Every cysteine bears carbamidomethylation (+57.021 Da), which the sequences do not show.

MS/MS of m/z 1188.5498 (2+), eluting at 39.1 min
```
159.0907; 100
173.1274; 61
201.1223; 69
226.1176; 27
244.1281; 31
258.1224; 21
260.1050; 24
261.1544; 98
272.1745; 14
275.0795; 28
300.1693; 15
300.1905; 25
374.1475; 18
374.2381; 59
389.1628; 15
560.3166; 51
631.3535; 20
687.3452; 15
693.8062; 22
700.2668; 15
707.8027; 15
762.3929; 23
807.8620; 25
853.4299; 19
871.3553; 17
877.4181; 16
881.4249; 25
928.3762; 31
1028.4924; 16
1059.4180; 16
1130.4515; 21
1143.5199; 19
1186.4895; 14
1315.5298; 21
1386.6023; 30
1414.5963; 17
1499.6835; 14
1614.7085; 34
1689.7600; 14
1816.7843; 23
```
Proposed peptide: TVVCNIGHFDNEIDMAWLNK (0.99)
Formula: C104H158N28O32S2
Precursor mass error: -7.9 ppm
Bonds covered: 13 of 19
Protein match: Adenosylhomocysteinase (ahcY, A5FJK3)
Peak annotations: y2 at 261.1544 | y3 at 374.2381 | y4 at 560.3166 | y5 at 631.3535 | y6 at 762.3929 | y7 at 877.4181 | y14 at 1689.7600 | b2 at 201.1223 | b3 at 300.1905 | b6 at 687.3452 | b8 at 881.4249 | b9 at 1028.4924 | b10 at 1143.5199 | b12 at 1386.6023 | b12²⁺ at 693.8062 | b13 at 1499.6835 | b14 at 1614.7085 | b14²⁺ at 807.8620 | b16 at 1816.7843 | y2-NH3 at 244.1281 | a2 at 173.1274 | a8 at 853.4299 | int(AW) at 258.1224 | int(VC) at 260.1050 | int(WL-CO) at 272.1745 | int(CN) at 275.0795 | int(WL) at 300.1693 | int(VCN) at 374.1475 | int(MAW) at 389.1628 | immonium W at 159.0907

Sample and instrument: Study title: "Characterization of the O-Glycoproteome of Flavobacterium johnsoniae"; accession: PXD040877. Sample origin: Flavobacterium johnsoniae UW101. Recorded for this sample: strain: UW101; material: soluble fraction; extract: SDS-PAGE gel bands, trypsin digest. Digested with trypsin. Acquired on Orbitrap Fusion Lumos.